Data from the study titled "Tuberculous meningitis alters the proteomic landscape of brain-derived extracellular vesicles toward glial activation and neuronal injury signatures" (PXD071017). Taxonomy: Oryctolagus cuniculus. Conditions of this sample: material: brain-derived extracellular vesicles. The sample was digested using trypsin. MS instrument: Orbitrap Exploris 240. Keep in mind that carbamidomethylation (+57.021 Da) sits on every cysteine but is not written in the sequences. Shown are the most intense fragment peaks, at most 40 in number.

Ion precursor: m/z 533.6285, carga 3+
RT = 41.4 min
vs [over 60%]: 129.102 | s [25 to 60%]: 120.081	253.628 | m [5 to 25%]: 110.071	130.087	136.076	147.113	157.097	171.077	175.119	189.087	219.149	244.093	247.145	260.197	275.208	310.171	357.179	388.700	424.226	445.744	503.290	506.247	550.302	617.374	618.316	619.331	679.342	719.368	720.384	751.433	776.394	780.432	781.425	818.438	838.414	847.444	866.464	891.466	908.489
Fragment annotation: 147.113 y(1) +K; 275.208 y(2) +K; 751.433 y(6); 866.464 y(7) +D; 506.247 b(4); 253.628 b(4)(2+); 619.331 b(5) +L; 310.171 b(5)(2+); 847.444 b(7) +LD; 424.226 b(7)(2+); 129.102 y(1)-18; 130.087 y(1)-17; 110.071 imm(H); 120.081 imm(F)
Potential peptides:
#1 HRPDLLDFESLKK picked at isotope +1: 0.90
Mods: none
Chemical formula: C72H116N20O21
Neutral mass: 1597.864 Da (M+1 peak)